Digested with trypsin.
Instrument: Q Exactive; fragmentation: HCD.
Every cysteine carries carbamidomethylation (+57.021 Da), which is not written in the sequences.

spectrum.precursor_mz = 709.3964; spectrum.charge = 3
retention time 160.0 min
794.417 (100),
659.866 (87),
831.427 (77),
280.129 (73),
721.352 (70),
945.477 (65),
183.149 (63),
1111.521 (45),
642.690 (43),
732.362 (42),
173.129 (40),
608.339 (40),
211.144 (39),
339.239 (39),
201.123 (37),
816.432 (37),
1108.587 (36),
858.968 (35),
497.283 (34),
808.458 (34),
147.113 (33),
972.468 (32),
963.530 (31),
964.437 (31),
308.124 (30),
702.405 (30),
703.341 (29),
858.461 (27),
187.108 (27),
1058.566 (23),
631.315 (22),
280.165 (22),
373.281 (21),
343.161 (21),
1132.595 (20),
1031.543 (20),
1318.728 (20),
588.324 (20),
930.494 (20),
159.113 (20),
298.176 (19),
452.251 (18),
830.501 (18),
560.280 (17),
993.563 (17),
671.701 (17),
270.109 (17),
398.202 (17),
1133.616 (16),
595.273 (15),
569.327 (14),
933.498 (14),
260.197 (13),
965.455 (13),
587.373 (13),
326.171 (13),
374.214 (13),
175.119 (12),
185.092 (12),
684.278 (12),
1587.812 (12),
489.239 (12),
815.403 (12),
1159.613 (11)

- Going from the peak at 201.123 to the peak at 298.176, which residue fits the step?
  Peak-to-peak difference 97.053; matches proline (P), residue mass 97.053.

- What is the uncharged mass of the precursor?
  It is 2125.167 Da, since (m/z − 1.00728) × 3 gives that value.

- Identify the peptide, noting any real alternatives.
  {"LSPIKPGDPIDYKDVDLLK": "99%"}

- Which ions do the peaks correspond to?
  m/z 147.11: y1
m/z 173.13: a2
m/z 201.12: b2
m/z 260.20: y2
m/z 270.11: internal PGD
m/z 280.17: b3-H2O
m/z 298.18: b3
m/z 326.17: internal DPI
m/z 339.24: internal PIK
m/z 373.28: y3
m/z 398.20: internal KPGD
m/z 497.28: y8^2
m/z 587.37: y5
m/z 595.27: internal PGDPID
m/z 608.34: internal PIKPGD
m/z 642.69: y17^3
m/z 659.87: y11^2
m/z 671.70: y18^3
m/z 702.41: y6
m/z 794.42: y14^2
m/z 808.46: b8
m/z 830.50: y7
m/z 858.46: y15^2
m/z 858.97: y15^2 13C
m/z 963.53: y17^2
m/z 993.56: y8
m/z 1108.59: y9
m/z 1133.62: b11
m/z 1318.73: y11
m/z 1587.81: y14
Probable second peptide in the scan: SVVTTVVTAADAAGR [z=2] - y1 175.12, b2 187.11, y4 374.21, y5 489.24, y6 560.28, y7 631.32, y8 732.36, y9 831.43, y10 930.49, y11 1031.54, y12 1132.60